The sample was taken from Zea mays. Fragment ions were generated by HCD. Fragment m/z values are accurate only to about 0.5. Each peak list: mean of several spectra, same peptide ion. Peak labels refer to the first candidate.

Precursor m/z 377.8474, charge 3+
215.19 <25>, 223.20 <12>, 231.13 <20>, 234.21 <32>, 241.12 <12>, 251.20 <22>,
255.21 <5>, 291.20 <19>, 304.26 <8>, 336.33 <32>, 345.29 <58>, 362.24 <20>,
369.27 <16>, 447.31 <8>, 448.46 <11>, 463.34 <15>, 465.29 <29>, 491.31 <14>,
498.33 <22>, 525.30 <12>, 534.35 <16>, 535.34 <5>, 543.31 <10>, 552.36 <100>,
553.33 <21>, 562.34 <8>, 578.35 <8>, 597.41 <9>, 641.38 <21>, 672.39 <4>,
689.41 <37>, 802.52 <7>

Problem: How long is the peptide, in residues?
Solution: It contains 11 residues.

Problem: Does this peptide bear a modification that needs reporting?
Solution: Modifications to report: none.

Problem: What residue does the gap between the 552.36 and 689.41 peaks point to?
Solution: The spacing of 137.05 matches histidine (H), whose residue mass is 137.06.

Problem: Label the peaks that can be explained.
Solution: y2 234.21; y3 291.20; y7-H2O 2+ 336.33; y7 2+ 345.29; y5-H2O 447.31; y5 465.29; y6-H2O 534.35; y6 552.36; y6 isotope 553.33; b5-H2O 562.34; y7-NH3 672.39; y7 689.41; y8 802.52

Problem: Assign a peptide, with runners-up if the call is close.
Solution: AEELHSSSGSK
P(correct): 0.99

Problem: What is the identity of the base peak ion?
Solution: m/z 552.36 represents y6, namely the last 6 residues (SSSGSK), charge 1+.